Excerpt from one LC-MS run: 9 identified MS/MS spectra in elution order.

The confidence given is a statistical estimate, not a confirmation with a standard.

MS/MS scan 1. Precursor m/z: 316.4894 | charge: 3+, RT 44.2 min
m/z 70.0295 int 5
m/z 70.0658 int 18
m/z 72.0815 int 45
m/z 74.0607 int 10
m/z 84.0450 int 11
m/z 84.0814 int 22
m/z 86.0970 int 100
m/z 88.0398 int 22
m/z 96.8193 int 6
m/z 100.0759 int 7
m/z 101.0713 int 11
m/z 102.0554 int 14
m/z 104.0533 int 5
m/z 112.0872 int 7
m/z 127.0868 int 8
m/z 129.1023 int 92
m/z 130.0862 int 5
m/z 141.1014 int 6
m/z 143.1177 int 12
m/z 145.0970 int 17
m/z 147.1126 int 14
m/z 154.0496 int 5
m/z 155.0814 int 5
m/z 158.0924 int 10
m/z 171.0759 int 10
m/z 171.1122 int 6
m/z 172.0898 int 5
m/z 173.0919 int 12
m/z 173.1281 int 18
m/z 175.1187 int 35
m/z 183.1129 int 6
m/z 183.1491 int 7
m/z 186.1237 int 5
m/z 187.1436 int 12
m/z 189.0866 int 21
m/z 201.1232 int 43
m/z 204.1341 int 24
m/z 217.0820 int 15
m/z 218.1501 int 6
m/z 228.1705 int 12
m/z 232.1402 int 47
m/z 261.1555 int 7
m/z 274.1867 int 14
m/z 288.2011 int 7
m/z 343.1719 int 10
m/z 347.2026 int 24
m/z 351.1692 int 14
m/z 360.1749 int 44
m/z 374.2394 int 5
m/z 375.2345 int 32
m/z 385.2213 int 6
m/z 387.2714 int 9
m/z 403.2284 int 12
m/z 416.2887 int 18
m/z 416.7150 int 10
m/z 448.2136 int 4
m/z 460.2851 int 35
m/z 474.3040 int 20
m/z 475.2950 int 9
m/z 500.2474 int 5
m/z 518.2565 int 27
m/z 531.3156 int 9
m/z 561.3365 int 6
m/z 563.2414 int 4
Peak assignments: 86.0970 imm L/I; 232.1402 y2; 360.1749 y6++; 201.1232 a2; 175.1187 y1; 88.0398 a1; 102.0554 imm E; 351.1692 y6-H2O++; 84.0450 imm E-H2O; 343.1719 y3-H2O; 416.7150 y7++; 158.0924 y1-NH3; 112.0872 imm R-NH3; 385.2213 b3; 500.2474 b4; 172.0898 y3-H2O++; 563.2414 y5; 448.2136 y4
Match: DLRDSEGR
Estimated probability: 99%
Modifications: none | Cleavages seen: 6 of 7 | Neutral mass: 946.446 Da

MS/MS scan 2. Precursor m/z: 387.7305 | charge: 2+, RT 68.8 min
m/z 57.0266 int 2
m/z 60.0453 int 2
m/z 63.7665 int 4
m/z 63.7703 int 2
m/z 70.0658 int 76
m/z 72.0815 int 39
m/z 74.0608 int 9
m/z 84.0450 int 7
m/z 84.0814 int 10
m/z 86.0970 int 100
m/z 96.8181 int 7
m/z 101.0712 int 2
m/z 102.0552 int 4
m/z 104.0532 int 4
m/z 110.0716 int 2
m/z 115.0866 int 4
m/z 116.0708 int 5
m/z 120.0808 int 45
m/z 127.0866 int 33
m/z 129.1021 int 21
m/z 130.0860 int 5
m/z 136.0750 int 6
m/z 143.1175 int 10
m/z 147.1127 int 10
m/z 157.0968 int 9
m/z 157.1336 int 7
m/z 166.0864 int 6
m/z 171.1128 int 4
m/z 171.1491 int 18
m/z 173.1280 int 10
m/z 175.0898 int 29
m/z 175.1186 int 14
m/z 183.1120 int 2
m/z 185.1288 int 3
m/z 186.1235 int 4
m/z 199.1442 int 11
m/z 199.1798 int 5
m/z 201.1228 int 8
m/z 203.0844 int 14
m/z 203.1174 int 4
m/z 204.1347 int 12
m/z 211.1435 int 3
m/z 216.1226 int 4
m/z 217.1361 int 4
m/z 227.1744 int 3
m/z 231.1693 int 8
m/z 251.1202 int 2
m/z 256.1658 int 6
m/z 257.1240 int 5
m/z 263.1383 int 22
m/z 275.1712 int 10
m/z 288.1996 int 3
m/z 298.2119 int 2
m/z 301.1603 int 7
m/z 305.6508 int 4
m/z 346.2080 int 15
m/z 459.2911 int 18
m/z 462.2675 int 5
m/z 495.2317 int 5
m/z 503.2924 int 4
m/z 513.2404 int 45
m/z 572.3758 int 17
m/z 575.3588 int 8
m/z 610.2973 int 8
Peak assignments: 86.0970 imm L/I; 175.0898 a2; 129.1021 y1-H2O; 459.2911 y5; 572.3758 y6; 346.2080 y4; 203.0844 b2; 204.1347 y2; 275.1712 y3; 147.1127 y1; 84.0814 imm K-NH3; 256.1658 internal-LAA; 130.0860 y1-NH3; 104.0532 imm M; 186.1235 y2-H2O; 298.2119 internal-ILA
Match: AMILAAGK
Estimated probability: 99%
Modifications: none | Cleavages seen: 6 of 7 | Neutral mass: 773.446 Da

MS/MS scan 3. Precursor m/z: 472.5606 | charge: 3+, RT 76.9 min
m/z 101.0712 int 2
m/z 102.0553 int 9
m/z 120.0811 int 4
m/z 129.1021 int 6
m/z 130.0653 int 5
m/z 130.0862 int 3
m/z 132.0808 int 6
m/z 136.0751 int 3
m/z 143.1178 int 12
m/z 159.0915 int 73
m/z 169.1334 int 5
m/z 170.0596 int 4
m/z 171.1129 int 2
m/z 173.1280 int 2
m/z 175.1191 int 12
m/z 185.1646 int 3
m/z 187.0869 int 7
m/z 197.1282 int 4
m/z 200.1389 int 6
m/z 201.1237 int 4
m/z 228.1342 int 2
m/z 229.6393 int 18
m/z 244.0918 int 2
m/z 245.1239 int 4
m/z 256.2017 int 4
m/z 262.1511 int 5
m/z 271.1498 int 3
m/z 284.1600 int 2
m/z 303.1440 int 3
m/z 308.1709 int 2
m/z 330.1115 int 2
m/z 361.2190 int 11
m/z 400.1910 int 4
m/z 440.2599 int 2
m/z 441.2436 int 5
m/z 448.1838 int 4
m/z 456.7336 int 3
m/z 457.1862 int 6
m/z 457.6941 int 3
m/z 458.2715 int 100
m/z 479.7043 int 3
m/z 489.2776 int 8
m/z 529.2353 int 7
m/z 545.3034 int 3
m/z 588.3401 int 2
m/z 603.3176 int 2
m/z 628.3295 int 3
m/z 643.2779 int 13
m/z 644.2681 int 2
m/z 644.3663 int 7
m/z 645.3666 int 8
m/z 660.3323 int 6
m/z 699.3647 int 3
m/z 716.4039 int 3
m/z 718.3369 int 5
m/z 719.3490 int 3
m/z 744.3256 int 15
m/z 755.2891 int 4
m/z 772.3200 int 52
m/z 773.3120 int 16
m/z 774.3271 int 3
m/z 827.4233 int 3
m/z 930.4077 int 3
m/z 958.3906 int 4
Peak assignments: 458.2715 y4; 159.0915 imm W; 772.3200 b6; 229.6393 y4++; 744.3256 a6; 643.2779 b5; 175.1191 y1; 361.2190 y3; 102.0553 imm E; 529.2353 b4; 169.1334 internal-PV-CO; 262.1511 y2; 441.2436 y4-NH3; 197.1282 internal-PV; 958.3906 b7; 245.1239 y2-NH3; 755.2891 b6-NH3; 400.1910 b3; 479.7043 b7++; 930.4077 a7; 271.1498 b2; 244.0918 internal-NE; 284.1600 internal-PVS; 440.2599 y4-H2O
Match: RNEENEWPVSR
Estimated probability: 99%
Modifications: none | Cleavages seen: 9 of 10 | Neutral mass: 1414.660 Da

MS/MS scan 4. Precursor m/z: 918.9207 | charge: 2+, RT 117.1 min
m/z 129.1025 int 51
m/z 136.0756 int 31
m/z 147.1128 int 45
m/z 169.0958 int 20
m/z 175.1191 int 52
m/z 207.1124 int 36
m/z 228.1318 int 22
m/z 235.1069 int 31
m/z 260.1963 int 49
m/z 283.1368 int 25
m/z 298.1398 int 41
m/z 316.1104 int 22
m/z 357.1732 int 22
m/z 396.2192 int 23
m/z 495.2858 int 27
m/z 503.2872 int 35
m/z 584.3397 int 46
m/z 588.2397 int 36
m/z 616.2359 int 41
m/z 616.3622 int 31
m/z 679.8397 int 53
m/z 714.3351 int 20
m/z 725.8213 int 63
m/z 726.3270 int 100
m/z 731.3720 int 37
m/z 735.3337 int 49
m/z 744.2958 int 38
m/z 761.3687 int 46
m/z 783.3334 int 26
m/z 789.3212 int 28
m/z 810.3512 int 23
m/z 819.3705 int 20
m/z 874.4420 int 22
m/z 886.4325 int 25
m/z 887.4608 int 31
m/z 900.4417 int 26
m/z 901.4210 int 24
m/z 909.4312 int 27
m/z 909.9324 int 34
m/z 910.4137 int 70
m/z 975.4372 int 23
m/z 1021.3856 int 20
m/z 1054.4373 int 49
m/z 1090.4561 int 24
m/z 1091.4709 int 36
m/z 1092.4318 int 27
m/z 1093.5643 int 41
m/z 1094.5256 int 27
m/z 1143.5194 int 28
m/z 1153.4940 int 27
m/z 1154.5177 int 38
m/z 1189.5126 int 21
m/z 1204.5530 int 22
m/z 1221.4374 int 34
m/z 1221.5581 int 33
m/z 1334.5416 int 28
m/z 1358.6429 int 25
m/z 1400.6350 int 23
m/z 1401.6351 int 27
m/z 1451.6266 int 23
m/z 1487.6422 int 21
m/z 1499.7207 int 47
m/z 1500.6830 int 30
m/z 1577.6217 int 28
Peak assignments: 910.4137 p-NH3++; 679.8397 y11++; 129.1025 y1-H2O; 260.1963 y2; 761.3687 y12++; 147.1128 y1; 1093.5643 y9; 616.2359 b5; 744.2958 b6; 588.2397 a5; 503.2872 y4; 909.9324 p-H2O++; 616.3622 y5; 136.0756 imm Y; 1577.6217 b13; 1334.5416 b11; 789.3212 b13++; 1092.4318 b9; 1358.6429 y11; 316.1104 b3; 357.1732 internal-ELN; 1021.3856 b8
Match: AEDYHQNYAELNELK
Estimated probability: 99%
Modifications: none | Cleavages seen: 10 of 14 | Neutral mass: 1835.827 Da

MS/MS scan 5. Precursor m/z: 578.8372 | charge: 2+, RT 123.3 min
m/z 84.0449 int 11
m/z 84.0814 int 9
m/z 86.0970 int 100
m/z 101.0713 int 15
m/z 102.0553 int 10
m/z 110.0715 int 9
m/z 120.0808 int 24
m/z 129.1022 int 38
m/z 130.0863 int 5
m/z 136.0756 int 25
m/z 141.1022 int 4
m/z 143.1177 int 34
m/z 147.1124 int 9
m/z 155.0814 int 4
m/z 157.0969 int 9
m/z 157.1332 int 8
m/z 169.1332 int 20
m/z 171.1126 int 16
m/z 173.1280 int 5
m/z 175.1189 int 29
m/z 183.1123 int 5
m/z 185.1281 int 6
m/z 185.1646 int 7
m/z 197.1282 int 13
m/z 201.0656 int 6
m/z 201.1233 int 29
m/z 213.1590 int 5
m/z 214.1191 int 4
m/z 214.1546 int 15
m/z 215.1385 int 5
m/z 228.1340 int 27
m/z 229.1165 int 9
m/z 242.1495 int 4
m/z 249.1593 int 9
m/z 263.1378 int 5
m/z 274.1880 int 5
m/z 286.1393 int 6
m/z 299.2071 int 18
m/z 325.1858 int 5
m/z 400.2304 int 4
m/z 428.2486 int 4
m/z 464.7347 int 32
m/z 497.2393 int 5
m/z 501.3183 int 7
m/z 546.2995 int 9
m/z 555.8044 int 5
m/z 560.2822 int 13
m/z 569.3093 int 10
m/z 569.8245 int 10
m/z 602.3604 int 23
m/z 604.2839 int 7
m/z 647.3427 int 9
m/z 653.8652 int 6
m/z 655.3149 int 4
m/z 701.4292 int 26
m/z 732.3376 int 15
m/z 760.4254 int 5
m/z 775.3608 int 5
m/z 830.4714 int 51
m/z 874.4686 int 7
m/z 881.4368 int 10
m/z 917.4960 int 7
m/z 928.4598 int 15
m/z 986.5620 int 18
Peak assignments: 86.0970 imm L/I; 830.4714 y7; 143.1177 a2; 175.1189 y1; 228.1340 b3; 701.4292 y6; 602.3604 y5; 986.5620 y9; 171.1126 b2; 101.0713 imm Q; 84.0449 imm E-H2O; 102.0553 imm E; 501.3183 y4; 286.1393 internal-GVE; 274.1880 y2; 428.2486 internal-VTQV
Match: GLGVEVTQVVR
Estimated probability: 99%
Modifications: none | Cleavages seen: 8 of 10 | Neutral mass: 1155.660 Da

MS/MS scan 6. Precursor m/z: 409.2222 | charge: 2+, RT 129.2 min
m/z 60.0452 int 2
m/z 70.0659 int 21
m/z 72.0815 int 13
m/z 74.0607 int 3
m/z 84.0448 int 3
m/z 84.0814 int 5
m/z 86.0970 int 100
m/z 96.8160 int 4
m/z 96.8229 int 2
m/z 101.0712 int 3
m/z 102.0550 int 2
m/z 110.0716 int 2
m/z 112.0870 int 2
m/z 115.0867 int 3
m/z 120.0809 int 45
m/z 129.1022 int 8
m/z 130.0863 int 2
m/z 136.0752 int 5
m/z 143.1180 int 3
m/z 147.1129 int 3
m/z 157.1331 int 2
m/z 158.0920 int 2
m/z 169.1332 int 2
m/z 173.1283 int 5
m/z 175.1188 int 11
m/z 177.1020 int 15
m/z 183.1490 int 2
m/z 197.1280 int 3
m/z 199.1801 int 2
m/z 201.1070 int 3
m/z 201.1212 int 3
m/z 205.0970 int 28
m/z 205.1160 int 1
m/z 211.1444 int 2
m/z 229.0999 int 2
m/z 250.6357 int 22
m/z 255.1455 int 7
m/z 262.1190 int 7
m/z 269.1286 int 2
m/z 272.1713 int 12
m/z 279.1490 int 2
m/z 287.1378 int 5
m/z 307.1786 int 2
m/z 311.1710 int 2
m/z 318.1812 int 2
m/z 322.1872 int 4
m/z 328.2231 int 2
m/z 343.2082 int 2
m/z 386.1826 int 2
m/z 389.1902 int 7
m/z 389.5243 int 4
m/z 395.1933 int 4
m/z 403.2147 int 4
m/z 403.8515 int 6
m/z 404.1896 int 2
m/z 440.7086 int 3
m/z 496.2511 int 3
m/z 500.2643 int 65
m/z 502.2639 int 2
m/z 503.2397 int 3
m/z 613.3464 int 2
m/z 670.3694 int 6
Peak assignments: 86.0970 imm L/I; 500.2643 y4; 120.0809 imm F; 205.0970 b2; 250.6357 y4++; 70.0659 imm P; 177.1020 a2; 272.1713 y2; 175.1188 y1; 255.1455 y2-NH3; 670.3694 y6; 403.2147 y3; 201.1070 internal-PM-CO; 613.3464 y5; 318.1812 b3; 183.1490 internal-LP-CO; 211.1444 internal-LP; 229.0999 internal-PM; 112.0870 imm R-NH3; 307.1786 y5++; 158.0920 y1-NH3; 386.1826 y3-NH3
Match: FGLPMPR
Estimated probability: 99%
Modifications: none | Cleavages seen: 6 of 6 | Neutral mass: 816.430 Da

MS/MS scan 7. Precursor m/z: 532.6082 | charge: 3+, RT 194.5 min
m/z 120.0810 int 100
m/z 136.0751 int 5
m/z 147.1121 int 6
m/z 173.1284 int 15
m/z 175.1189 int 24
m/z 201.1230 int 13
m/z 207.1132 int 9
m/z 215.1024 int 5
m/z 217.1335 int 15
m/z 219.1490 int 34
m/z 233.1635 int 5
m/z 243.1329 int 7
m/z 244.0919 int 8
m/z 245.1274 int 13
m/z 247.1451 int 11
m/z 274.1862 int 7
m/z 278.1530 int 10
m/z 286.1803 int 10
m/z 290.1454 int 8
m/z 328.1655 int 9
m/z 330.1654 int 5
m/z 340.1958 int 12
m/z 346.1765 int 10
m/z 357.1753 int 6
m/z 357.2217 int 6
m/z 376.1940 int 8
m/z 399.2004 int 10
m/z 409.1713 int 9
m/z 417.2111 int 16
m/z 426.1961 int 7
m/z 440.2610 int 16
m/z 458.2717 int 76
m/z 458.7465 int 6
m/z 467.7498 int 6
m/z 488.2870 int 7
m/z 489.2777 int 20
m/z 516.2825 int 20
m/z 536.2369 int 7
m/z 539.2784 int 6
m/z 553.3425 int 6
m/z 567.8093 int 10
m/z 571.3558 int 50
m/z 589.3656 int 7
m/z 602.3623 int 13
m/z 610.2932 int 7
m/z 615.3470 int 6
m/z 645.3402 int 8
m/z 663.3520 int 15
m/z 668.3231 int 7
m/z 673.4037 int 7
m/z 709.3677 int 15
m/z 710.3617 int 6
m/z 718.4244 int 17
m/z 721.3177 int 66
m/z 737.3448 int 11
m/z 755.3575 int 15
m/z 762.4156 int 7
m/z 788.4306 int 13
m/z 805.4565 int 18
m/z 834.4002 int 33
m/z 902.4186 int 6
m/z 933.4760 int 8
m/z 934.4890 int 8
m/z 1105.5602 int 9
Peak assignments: 120.0810 imm F; 721.3177 y6; 219.1490 a2; 834.4002 y7; 516.2825 internal-PFTAV; 417.2111 internal-PFTA; 663.3520 b6; 247.1451 b2; 278.1530 y2; 346.1765 internal-PFT; 1105.5602 y10; 328.1655 internal-PFT-H2O; 933.4760 y8; 645.3402 b6-H2O; 762.4156 b7; 536.2369 y4; 147.1121 y1
Match: VFPFTAVIGQEEMK
Estimated probability: 99%
Modifications: none | Cleavages seen: 8 of 13 | Neutral mass: 1594.803 Da

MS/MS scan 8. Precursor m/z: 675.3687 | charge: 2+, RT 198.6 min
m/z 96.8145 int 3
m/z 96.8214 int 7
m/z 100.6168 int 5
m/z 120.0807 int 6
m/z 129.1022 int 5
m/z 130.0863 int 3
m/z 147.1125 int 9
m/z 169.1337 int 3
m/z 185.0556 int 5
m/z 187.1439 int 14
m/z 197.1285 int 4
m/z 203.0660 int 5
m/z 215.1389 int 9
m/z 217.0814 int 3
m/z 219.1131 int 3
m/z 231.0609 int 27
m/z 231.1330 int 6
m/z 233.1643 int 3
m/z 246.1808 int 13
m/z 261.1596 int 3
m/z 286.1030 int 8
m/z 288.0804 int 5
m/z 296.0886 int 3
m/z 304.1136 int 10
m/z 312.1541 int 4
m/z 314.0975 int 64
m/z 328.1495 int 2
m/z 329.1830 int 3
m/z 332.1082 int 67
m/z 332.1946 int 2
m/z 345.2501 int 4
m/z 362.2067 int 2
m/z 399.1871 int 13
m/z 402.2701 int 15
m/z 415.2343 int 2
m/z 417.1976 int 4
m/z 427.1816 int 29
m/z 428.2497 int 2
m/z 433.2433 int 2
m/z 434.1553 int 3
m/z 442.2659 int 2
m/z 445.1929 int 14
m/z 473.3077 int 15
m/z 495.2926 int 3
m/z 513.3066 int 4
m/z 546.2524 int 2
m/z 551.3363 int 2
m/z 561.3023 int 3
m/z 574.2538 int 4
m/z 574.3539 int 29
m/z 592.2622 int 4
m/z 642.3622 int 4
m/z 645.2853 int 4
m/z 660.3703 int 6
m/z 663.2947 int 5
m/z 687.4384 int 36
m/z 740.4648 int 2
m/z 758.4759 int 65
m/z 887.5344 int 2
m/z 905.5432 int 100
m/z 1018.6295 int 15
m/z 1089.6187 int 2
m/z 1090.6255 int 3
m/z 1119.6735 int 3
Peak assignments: 905.5432 y9; 332.1082 b3; 758.4759 y8; 314.0975 b3-H2O; 687.4384 y7; 574.3539 y6; 427.1816 b4-H2O; 231.0609 b2; 473.3077 y5; 402.2701 y4; 1018.6295 y10; 445.1929 b4; 187.1439 internal-TL-CO; 246.1808 y2; 304.1136 a3; 147.1125 y1; 215.1389 internal-TL; 120.0807 imm F; 203.0660 a2; 663.2947 b6; 129.1022 y1-H2O; 592.2622 b5; 197.1285 internal-TL-H2O; 645.2853 b6-H2O; 417.1976 a4; 574.2538 b5-H2O; 345.2501 y3; 233.1643 internal-LF-CO; 130.0863 y1-NH3; 329.1830 internal-TAGV; 217.0814 internal-DT; 261.1596 internal-LF; 1119.6735 y11; 219.1131 internal-FA; 362.2067 internal-TLF; 433.2433 internal-TLFA; 887.5344 y9-H2O; 551.3363 y11-H2O++; 740.4648 y8-H2O; 332.1946 internal-LFA
Match: DDTLFALTAGVVK
Estimated probability: 99%
Modifications: none | Cleavages seen: 11 of 12 | Neutral mass: 1348.723 Da

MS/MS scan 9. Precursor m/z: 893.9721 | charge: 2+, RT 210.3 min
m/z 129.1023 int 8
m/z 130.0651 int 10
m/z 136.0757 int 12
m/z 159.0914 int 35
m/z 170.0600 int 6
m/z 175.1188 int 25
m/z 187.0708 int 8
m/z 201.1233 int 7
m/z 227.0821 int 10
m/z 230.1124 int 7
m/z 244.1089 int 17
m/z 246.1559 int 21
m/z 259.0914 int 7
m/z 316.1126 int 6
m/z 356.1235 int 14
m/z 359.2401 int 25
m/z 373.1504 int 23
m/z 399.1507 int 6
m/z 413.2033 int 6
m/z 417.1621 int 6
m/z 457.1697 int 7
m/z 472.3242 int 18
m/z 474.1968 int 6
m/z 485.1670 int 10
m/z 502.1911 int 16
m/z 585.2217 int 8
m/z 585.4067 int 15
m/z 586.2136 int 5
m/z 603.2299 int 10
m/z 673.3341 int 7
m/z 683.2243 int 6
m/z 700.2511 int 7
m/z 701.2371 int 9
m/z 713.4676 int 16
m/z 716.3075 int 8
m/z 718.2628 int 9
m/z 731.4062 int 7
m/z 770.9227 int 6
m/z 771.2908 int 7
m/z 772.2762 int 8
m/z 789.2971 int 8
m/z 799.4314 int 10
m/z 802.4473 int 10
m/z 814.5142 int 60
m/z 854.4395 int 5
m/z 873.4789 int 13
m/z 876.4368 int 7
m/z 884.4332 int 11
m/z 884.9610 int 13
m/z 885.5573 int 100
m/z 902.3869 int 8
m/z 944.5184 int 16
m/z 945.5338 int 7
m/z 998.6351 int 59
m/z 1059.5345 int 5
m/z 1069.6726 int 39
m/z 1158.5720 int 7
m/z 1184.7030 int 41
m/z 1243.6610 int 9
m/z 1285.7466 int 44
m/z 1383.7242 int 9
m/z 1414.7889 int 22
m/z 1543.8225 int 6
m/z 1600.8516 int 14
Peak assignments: 885.5573 y8; 814.5142 y7; 998.6351 y9; 1285.7466 y12; 1184.7030 y11; 1069.6726 y10; 159.0914 imm W; 359.2401 y3; 175.1188 y1; 373.1504 b3; 1414.7889 y13; 246.1559 y2; 472.3242 y4; 244.1089 b2; 502.1911 b4; 713.4676 y6; 585.4067 y5; 1600.8516 y15; 884.9610 p-H2O++; 718.2628 b6; 902.3869 b8; 789.2971 b7; 187.0708 internal-GE; 230.1124 internal-TQ; 259.0914 internal-EE; 700.2511 b6-H2O; 771.2908 b7-H2O; 474.1968 a4; 316.1126 internal-GEE; 417.1621 internal-GEET; 1543.8225 y14
Match: WGEETDALATQLLLAR
Estimated probability: 99%
Modifications: none | Cleavages seen: 15 of 15 | Neutral mass: 1785.930 Da

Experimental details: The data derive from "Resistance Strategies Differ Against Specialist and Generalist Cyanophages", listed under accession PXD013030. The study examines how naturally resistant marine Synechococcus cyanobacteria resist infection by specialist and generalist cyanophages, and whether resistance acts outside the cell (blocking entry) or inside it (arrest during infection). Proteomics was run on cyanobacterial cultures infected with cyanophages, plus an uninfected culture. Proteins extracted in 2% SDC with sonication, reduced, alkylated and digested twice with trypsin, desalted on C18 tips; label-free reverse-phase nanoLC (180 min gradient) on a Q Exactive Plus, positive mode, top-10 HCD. Recorded for this sample: organism: Synechococcus; treatment: cyanophage infection. Enzyme used for proteolysis: trypsin. The fragments were produced by HCD.